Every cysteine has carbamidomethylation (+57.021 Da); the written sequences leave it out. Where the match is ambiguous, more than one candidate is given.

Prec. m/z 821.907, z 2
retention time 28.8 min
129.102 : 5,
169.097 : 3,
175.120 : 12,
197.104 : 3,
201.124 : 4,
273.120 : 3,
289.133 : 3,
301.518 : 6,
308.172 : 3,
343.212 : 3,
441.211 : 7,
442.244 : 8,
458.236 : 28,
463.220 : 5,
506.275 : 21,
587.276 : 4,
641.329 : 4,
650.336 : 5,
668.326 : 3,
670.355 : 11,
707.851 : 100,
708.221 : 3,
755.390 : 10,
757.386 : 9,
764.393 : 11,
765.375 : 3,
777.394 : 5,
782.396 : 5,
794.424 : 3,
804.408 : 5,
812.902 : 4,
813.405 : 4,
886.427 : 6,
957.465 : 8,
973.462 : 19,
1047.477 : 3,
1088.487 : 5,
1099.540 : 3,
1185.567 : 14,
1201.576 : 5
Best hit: LDGRIDSEAVEPARD
Match confidence: firm
Modified residues: none | Calculated monoisotopic mass: 1641.7958 Da | Bond coverage: 10 of 14 | Protein: 1-deoxy-D-xylulose-5-phosphate synthase (dxs, A0ABY6ILQ8) | Organism: Streptomyces peucetius | Neutral mass: 1641.799 Da
Peaks accounted for:
169.097 int. PA
201.124 a2
273.120 y2-NH3
441.211 y4-NH3
442.244 b4
458.236 y4
587.276 y5
670.355 b6
707.851 y13++
755.390 b14++
757.386 b7
812.902 p-H2O++
813.405 p-H2O++ isotope
886.427 b8
957.465 b9
973.462 y9
1088.487 y10
1185.567 b11
1201.576 y11

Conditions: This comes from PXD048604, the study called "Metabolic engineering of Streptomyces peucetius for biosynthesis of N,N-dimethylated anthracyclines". Organism(s): Streptomyces peucetius subsp. caesius. Proteins were proteolysed with trypsin. MS instrument: Q Exactive HF | fragmentation: HCD.